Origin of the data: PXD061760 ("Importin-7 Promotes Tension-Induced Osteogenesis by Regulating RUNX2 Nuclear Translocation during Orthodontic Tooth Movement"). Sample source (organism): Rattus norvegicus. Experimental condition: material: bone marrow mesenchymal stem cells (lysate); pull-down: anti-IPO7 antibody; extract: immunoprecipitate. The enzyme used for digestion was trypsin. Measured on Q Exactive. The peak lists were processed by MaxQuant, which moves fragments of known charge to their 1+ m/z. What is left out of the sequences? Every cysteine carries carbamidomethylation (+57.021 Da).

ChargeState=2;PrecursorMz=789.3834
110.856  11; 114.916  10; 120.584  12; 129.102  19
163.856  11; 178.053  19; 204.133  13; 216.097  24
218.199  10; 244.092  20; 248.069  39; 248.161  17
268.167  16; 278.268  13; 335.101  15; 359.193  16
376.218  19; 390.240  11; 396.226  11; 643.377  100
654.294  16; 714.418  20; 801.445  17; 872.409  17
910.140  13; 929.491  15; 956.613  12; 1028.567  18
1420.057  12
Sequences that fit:
* SCSSQVQSAPAVQTK	99%
PTMs: only the fixed ones; Formula: C63H108N20O25S; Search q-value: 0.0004; Organism: Rattus norvegicus; Specificity: one end was not made by the enzyme; Stretches of unproven order: S1-C2, S4-Q5, P10-V12, T14-K15
Peak identities: 129.102 [y1-H2O]; 216.097 [int. SQ]; 248.069 [b2]; 248.161 [y2]; 268.167 [int. PAV]; 335.101 [b3]; 359.193 [y3-NH3]; 376.218 [y3]; 396.226 [int. PAVQ]; 643.377 [y6]; 714.418 [y7]; 801.445 [y8]; 929.491 [y9]; 1028.567 [y10]